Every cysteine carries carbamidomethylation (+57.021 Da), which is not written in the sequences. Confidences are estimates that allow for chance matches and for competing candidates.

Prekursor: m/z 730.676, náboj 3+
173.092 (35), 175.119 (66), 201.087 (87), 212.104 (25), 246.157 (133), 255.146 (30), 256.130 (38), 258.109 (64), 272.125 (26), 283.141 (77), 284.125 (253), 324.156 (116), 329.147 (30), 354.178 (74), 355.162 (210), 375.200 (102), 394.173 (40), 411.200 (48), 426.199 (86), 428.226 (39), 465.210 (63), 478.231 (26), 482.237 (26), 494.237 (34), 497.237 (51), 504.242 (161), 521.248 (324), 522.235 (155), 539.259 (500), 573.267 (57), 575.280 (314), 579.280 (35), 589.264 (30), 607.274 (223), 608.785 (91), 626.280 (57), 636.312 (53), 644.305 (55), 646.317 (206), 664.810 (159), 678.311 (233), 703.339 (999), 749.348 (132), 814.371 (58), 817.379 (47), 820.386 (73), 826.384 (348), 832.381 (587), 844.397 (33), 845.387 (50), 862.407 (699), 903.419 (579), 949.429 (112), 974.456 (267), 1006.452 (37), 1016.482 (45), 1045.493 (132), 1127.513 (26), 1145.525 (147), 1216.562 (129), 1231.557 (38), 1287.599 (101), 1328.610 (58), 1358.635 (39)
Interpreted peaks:
- 175.119: y1 +R
- 246.157: y2 +A
- 375.200: y3 +E
- 504.242: y4 +E
- 575.280: y5 +A
- 646.317: y6 +A
- 703.339: y7 +G
- 832.381: y8 +E
- 903.419: y9 +A
- 974.456: y10 +A
- 1045.493: y11 +A
- 1231.557: y13 +GE
- 1328.610: y14 +P
- 664.810: y14²⁺
- 826.384: y17²⁺ +PPE
- 212.104: b3 +GPG
- 283.141: b4 +A
- 354.178: b5 +A
- 411.200: b6 +G
- 539.259: b7 +Q
- 636.312: b8 +P
- 862.407: b10 +PE
- 1016.482: b12 +PG
- 1145.525: b13 +E
- 1216.562: b14 +A
- 1287.599: b15 +A
- 1358.635: b16 +A
- 814.371: y8-H2O
- 607.274: y13-H2O²⁺
- 817.379: y17-H2O²⁺
- 521.248: b7-H2O
- 522.235: b7-NH3
- 844.397: b10-H2O
- 845.387: b10-NH3
- 1127.513: b13-H2O
- 255.146: a4
- 173.092: internal EA-CO
- 201.087: internal EA
- 258.109: internal GEA
- 272.125: internal EAA
- 284.125: internal EPG
- 324.156: internal PPE
- 329.147: internal GEAA
- 355.162: internal PGEA
- 426.199: internal PGEAA
- 478.231: internal PPEPG
- 482.237: internal PGAAGQ
- 497.237: internal PGEAAA
Plausible peptides: {"GPGAAGQPPEPGEAAAEGAAEEAR": "95%"}
Modifications: none
Formula: C90H140N28O36
Bond coverage: 20 of 23
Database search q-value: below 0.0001
Source protein: Golgi resident protein GCP60 (A0A8C2LIF3)
Taxon: Cricetulus griseus
Precursor neutral mass: 2189.006 Da
Residues whose order the peaks leave open: G1-G3, P9-E10

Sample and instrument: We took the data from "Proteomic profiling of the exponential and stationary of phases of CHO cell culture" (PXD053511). Origin (species): Cricetulus griseus. Recorded for this sample: strain: CHO-K1GS (non-antibody producing); material: cell pellet; medium: CD FortiCHO with 4 mM L-glutamine; treatment: cycloheximide before harvest; dose: 100 µg/ml for 5 min; time: 96 h (exponential phase). The digest was prepared with trypsin. Fragment spectra were generated by HCD and measured on Orbitrap Eclipse.